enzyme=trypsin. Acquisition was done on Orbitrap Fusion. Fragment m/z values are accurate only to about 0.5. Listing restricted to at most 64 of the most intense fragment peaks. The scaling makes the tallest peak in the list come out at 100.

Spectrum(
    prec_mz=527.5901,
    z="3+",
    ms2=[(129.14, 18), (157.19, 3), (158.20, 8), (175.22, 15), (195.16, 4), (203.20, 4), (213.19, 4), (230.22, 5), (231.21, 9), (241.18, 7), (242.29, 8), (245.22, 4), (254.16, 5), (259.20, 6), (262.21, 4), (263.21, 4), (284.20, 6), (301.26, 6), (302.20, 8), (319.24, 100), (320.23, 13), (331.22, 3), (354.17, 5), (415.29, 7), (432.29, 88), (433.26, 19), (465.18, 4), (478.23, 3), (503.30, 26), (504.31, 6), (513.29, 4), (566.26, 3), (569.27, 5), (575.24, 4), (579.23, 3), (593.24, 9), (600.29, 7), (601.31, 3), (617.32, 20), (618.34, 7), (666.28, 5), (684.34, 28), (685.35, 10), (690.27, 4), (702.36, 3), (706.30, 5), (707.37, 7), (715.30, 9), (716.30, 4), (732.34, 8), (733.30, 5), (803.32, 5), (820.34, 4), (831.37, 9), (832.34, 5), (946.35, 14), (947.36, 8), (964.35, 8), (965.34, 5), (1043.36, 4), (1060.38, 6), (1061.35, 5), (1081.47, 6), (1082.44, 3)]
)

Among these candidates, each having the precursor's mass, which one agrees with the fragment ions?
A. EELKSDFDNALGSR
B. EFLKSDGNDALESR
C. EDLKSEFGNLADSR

It's A: EELKSDFDNALGSR.

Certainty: almost certain, 99%
Fragment assignments: 175.22 y1, 231.21 a2, 241.18 b2-H2O, 259.20 b2, 262.21 y2, 301.26 y3-H2O, 319.24 y3, 354.17 b3-H2O, 432.29 y4, 433.26 y4 isotope, 503.30 y5, 504.31 y5 isotope, 569.27 b5-H2O, 575.24 b10++, 600.29 y6-NH3, 601.31 y6-NH3 isotope, 617.32 y6, 618.34 y6 isotope, 684.34 b6-H2O, 702.36 b6, 715.30 y7-NH3, 716.30 y7-NH3 isotope, 732.34 y7, 831.37 b7-H2O, 946.35 b8-H2O, 947.36 b8-H2O isotope, 964.35 b8, 965.34 b8 isotope, 1081.47 y10, 1082.44 y10 isotope